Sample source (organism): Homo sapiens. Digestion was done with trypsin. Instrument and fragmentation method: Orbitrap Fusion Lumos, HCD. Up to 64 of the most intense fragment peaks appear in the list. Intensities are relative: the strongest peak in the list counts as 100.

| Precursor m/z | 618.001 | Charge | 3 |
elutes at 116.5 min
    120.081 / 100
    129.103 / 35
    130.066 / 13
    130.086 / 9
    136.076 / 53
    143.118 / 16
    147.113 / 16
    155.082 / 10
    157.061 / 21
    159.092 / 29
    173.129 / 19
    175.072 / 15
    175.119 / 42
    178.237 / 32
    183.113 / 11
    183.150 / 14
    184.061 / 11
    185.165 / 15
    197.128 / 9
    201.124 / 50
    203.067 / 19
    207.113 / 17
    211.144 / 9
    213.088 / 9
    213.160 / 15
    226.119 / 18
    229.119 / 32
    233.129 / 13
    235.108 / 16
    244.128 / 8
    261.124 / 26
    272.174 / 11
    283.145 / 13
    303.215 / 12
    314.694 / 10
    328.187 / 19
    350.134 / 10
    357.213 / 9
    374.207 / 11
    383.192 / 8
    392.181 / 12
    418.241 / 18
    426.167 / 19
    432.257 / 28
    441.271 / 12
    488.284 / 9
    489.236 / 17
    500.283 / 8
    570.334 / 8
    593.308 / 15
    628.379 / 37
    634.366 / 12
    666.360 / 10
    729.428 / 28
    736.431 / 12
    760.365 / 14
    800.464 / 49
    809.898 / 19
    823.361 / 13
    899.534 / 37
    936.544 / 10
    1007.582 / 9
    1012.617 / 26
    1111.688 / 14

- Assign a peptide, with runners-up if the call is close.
  SDFYDIVLVATPLN(+0.98)RK (firm, 99%)

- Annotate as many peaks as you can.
  imm. F (120.081) | y1-H2O (129.103) | y1-NH3 (130.086) | imm. Y (136.076) | y1 (147.113) | a2 (175.072) | b2 (203.067) | y2 (303.215) | y5^2 (314.694) | internal-DIV (328.187) | b3 (350.134) | internal-YDI (392.181) | y3 (418.241) | internal-DFY (426.167) | internal-DIVL (441.271) | y5 (628.379) | y6 (729.428) | y7 (800.464) | y8 (899.534) | y9 (1012.617) | y10 (1111.688)

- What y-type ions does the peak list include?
  y1, y2, y3, y5, y6, y7, y8, y9 and y10.

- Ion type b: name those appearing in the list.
  b2 and b3.